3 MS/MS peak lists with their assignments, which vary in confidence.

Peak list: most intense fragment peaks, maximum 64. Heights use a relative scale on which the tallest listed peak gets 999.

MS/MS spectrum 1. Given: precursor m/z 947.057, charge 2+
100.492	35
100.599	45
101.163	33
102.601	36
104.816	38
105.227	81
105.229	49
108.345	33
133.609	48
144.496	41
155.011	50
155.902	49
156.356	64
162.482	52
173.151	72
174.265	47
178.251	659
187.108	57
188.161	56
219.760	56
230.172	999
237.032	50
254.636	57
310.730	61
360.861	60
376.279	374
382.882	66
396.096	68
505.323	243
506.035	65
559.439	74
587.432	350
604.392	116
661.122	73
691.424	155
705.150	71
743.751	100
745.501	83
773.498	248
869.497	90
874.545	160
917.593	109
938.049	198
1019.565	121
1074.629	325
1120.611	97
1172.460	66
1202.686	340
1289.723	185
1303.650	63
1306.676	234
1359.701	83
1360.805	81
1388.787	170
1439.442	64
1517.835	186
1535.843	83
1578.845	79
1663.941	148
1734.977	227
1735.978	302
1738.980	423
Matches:
  [+229.1629]-K[+229.1629]GETAEQSVEK[+229.1629] 99%
Monoisotopic mass: 1892.0823 Da; Share of listed intensity explained: 54%; Protein match: Prokaryotic membrane lipoprotein lipid attachment site profile (Dhaf_2969, B8FYR9); Order taken from the database: G2-E3, A5-E6
Matched peaks: 187.11 (int(SV)); 230.17 (tag ion); 376.28 (y1); 505.32 (y2); 559.44 (a1); 587.43 (b1); 604.39 (y3); 691.42 (y4); 745.50 (a3); 773.50 (b3); 874.55 (b4); 938.05 (prec-H2O^2); 1019.57 (y7); 1074.63 (b6); 1120.61 (y8); 1202.69 (b7); 1289.72 (b8); 1306.68 (y10); 1388.79 (b9); 1517.84 (b10)

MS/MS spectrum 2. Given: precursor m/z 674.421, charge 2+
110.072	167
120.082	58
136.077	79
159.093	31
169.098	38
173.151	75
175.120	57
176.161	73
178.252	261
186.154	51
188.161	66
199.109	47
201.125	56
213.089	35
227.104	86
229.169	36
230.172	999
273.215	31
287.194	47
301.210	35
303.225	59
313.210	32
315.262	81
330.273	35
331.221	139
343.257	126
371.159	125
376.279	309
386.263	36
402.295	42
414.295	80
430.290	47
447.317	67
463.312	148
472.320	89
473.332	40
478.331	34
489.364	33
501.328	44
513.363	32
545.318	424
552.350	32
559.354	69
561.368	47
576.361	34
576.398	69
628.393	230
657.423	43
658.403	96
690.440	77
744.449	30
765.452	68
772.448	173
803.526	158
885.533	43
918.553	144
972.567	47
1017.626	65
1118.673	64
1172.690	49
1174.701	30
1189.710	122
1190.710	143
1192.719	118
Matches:
  [+229.1629]-TVDINLSK[+229.1629] 99%
Monoisotopic mass: 1346.8175 Da; Share of listed intensity explained: 49%; Protein match: Prokaryotic membrane lipoprotein lipid attachment site profile (Dhaf_2969, B8FYR9); Order taken from the database: none
Matched peaks: 230.17 (tag ion); 303.23 (a1); 331.22 (b1); 376.28 (y1); 402.30 (a2); 430.29 (b2); 463.31 (y2); 545.32 (b3); 576.40 (y3); 658.40 (b4); 690.44 (y4); 744.45 (a5); 772.45 (b5); 803.53 (y5); 885.53 (b6); 918.55 (y6); 972.57 (b7); 1017.63 (y7)

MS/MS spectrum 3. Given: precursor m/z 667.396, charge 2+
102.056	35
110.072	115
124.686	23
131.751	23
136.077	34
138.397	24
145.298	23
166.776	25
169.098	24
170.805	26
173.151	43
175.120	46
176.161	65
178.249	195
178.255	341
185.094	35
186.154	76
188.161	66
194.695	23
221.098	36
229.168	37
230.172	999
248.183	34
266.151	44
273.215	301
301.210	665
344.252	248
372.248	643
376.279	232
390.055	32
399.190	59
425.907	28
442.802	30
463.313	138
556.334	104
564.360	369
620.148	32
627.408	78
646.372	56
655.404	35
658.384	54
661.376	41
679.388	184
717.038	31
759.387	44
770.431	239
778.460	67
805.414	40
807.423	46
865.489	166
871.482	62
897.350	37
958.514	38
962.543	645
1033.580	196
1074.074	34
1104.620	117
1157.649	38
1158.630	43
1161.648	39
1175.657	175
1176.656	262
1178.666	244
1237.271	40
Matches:
  [+229.1629]-AADIEAASK[+229.1629] 75%
Matched peaks: 102.06 (E immonium); 230.17 (tag ion); 273.22 (a1); 301.21 (b1); 344.25 (a2); 372.25 (b2); 376.28 (y1); 463.31 (y2); 658.38 (prec-H2O^2); 871.48 (b7); 958.51 (b8); 962.54 (y7); 1033.58 (y8)

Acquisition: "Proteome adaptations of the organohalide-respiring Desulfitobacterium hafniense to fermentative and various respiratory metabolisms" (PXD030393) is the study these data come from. Biological source: Desulfitobacterium hafniense DCB-2. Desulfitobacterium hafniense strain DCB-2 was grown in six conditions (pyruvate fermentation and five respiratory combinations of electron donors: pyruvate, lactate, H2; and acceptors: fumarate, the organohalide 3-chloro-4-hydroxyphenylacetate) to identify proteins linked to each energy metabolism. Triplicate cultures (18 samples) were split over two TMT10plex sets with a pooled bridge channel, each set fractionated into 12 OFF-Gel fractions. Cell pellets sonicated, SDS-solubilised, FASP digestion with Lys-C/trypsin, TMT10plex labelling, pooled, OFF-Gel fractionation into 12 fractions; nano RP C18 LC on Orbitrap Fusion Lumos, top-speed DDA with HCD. Enzyme used for proteolysis: trypsin. Instrument: Orbitrap Fusion Lumos (fragmentation by HCD).